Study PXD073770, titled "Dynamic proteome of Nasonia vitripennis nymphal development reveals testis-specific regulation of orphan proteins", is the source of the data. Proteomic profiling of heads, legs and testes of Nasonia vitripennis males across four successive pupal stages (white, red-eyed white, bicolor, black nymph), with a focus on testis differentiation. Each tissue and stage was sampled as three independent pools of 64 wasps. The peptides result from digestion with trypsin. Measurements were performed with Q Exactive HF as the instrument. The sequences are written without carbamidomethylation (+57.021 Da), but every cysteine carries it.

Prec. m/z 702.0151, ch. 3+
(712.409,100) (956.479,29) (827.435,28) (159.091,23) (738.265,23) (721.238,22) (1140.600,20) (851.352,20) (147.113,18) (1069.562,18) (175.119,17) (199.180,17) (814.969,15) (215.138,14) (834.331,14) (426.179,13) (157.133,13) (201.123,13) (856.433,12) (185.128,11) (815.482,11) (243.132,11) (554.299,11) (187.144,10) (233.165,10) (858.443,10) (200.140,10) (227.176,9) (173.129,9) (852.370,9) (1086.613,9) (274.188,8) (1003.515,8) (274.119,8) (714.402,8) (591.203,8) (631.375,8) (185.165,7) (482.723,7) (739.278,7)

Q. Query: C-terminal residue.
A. Residue: arginine (R).

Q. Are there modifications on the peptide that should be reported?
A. Nope.

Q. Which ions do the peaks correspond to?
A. y1 at 175.119; y2 at 274.188; y6 at 712.409; y7 at 827.435; y8 at 956.479; y9 at 1069.562; y10 at 1140.600; b5 at 591.203; b6 at 738.265; b7 at 851.352; b6-17 at 721.238; b7-17 at 834.331; internal IA-28 at 157.133; internal IA at 185.128; internal LI-28 at 199.180; internal LE-28 at 215.138; internal LI at 227.176; internal LE at 243.132

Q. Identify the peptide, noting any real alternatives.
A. QCMGNFLIALEDPNLNVR [0.99]

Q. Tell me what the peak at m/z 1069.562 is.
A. Peak at m/z 1069.562, assigned y9: the last 9 residues (LEDPNLNVR), charge 1+.

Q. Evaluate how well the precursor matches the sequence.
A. Expected m/z 702.0153; deviation -0.3 ppm.